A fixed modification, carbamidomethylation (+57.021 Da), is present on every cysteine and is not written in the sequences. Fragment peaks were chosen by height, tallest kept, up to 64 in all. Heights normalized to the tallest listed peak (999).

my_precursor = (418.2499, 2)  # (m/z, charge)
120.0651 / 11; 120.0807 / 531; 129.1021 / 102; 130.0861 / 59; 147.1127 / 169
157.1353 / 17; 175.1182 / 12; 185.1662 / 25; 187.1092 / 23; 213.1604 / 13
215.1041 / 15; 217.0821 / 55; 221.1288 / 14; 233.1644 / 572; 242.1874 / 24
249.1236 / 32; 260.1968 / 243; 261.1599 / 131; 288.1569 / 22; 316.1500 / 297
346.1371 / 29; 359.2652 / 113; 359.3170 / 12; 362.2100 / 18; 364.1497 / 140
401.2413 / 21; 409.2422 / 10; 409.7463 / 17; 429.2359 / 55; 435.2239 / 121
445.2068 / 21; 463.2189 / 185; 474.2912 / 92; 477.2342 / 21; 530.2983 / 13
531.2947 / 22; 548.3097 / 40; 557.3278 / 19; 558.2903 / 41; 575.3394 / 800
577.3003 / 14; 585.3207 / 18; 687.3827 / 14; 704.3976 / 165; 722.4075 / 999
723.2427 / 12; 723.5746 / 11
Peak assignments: 147.11 (y1 +K) | 260.20 (y2 +I) | 359.27 (y3 +V) | 474.29 (y4 +D) | 575.34 (y5 +T) | 722.41 (y6 +F) | 261.16 (b2 +IF) | 362.21 (b3 +T) | 477.23 (b4 +D) | 129.10 (y1-H2O) | 130.09 (y1-NH3) | 242.19 (y2-H2O) | 557.33 (y5-H2O) | 704.40 (y6-H2O) | 558.29 (b5-H2O) | 233.16 (a2) | 409.24 (precursor-H2O^2) | 185.17 (internal-VI-CO) | 187.11 (internal-DV-CO) | 213.16 (internal-VI) | 215.10 (internal-DV) | 217.08 (internal-TD) | 221.13 (internal-FT-CO) | 249.12 (internal-FT) | 316.15 (internal-TDV) | 346.14 (internal-FTD-H2O) | 364.15 (internal-FTD) | 429.24 (internal-TDVI) | 463.22 (internal-FTDV) | 120.08 (imm. F)
Ranking: {"IFTDVIK": "99%"}
Chemical formula: C40H66N8O11; Calculated mass: 834.4851 Da; Precursor mass error: +0.2 ppm; Matched intensity: 93%; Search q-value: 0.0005; Observed mass: 834.485 Da

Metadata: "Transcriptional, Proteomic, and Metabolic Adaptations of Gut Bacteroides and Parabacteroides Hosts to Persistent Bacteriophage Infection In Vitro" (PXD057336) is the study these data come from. Enzyme used for proteolysis: trypsin. Instrument: Orbitrap Exploris 480; fragmentation: HCD.